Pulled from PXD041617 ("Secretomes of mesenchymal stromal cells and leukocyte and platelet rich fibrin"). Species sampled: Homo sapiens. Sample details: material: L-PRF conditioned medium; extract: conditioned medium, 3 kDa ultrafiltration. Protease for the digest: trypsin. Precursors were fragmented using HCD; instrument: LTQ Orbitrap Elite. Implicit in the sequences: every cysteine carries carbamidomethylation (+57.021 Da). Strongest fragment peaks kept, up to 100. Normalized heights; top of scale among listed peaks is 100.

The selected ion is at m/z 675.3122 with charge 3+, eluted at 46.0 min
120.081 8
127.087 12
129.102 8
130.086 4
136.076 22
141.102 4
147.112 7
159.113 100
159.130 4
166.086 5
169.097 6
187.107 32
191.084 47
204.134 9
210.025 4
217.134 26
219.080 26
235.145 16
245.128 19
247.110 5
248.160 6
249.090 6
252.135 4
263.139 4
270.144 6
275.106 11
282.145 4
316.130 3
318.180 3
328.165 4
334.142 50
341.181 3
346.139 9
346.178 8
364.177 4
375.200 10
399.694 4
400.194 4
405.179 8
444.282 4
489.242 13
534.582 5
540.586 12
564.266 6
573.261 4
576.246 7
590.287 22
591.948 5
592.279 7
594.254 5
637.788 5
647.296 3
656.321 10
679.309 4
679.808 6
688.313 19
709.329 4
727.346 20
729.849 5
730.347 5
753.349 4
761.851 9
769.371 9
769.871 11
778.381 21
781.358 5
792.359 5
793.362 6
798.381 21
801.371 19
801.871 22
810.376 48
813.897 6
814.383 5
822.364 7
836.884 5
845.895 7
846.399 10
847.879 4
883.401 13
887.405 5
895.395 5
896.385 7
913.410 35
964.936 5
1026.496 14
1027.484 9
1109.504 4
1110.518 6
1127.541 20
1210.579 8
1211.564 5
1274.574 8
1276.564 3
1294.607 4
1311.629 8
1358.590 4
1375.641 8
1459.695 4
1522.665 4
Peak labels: 147.112 y1 +K, 204.134 y2 +G, 318.180 y3 +N, 375.200 y4 +G, 489.242 y5 +N, 245.128 y5++, 590.287 y6 +T, 727.346 y7 +H, 364.177 y7++, 798.381 y8 +A, 399.694 y8++, 913.410 y9 +D, 1026.496 y10 +I, 1127.541 y11 +T, 1274.574 y12 +M[+15.9949], 637.788 y12++, 688.313 y13++ +T, 761.851 y14++ +F, 810.376 y15++ +P, 845.895 y16++ +A, 564.266 y16+++, 187.107 b2 +SV, 334.142 b3 +M[+15.9949], 405.179 b4 +A, 129.102 y1-H2O, 130.086 y1-NH3, 573.261 y6-NH3, 709.329 y7-H2O, 781.358 y8-NH3, 895.395 y9-H2O, 896.385 y9-NH3, 1110.518 y11-NH3, 1210.579 y12-CH4SO, 1311.629 y13-CH4SO, 1358.590 y13-NH3, 656.321 y13-CH4SO++, 679.309 y13-H2O++, 679.808 y13-NH3++, 729.849 y14-CH4SO++, 778.381 y15-CH4SO++, 801.371 y15-H2O++, 801.871 y15-NH3++, 813.897 y16-CH4SO++, 836.884 y16-H2O++, 169.097 b2-H2O, 270.144 b3-CH4SO, 316.130 b3-H2O, 341.181 b4-CH4SO, 159.113 a2, 191.084 int(M[+15.9949]A-CO), 219.080 int(M[+15.9949]A), 247.110 int(VM[+15.9949]), 249.090 int(TM[+15.9949]), 328.165 int(PFT-H2O), 346.178 int(PFT), 594.254 int(PFTM[+15.9949]T), 120.081 imm F, 400.194 y8++ isotope, 730.347 y14-CH4SO++ isotope, 846.399 y16++ isotope
Call: SVM[+15.9949]APFTM[+15.9949]TIDAHTNGNGK
Est. probability: 99%
Molecular formula: C84H134N24O30S2; Calculated monoisotopic mass: 2022.9139 Da; Error: +0.4 ppm; Bonds covered: 17 of 18; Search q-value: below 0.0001; From protein: Apolipoprotein B-100 (APOB, P04114); Species: Homo sapiens; Order not shown by the fragments: S1-V2